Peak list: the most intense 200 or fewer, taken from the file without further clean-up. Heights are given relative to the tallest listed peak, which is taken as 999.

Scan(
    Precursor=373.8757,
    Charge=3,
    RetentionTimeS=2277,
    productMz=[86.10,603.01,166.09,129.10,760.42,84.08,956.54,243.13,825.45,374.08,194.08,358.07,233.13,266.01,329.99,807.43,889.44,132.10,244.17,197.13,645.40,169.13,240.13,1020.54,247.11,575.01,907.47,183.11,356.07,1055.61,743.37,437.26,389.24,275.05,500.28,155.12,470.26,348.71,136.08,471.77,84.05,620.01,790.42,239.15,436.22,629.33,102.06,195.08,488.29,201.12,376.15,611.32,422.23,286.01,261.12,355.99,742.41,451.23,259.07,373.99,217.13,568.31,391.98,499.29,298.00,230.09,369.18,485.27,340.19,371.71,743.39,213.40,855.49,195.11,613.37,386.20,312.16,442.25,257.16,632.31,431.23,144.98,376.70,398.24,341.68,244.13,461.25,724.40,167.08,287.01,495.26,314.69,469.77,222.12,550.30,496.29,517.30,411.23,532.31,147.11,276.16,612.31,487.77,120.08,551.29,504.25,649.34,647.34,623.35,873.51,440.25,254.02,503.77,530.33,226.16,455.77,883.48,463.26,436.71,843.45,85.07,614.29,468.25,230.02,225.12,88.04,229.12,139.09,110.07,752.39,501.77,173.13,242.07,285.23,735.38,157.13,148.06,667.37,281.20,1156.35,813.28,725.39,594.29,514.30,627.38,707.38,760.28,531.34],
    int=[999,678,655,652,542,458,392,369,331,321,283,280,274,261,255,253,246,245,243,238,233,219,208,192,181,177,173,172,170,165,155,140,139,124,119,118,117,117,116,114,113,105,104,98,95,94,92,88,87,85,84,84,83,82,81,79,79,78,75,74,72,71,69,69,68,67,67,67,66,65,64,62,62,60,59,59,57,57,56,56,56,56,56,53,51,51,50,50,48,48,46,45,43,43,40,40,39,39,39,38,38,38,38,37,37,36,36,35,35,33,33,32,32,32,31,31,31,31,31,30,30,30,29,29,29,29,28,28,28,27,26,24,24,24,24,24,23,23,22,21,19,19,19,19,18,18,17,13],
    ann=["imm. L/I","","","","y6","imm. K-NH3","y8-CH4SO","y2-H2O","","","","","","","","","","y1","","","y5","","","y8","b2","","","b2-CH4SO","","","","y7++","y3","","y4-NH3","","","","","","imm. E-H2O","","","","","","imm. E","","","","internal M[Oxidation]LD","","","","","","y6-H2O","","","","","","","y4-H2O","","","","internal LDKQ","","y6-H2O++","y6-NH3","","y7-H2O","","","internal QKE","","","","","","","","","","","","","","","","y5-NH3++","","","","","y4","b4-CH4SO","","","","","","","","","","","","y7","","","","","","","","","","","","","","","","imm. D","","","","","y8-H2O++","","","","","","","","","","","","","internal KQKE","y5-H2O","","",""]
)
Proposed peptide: VM[Oxidation]LDKQKEL, 99%
Chemical formula: C48H86N12O16S
Monoisotopic mass: 1118.6005 Da
Precursor error: +4.2 ppm
Cleavages seen: 7 of 8
Species: Homo sapiens
Measured neutral mass: 1118.605 Da
Order taken from the database: K7-E8

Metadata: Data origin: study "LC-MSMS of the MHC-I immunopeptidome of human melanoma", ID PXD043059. The sample analysed here came from Homo sapiens. Conditions of this sample: extract: MHC class I immunoprecipitated peptides. No protease digestion was performed before the peptides were measured. The data come from orbitrap.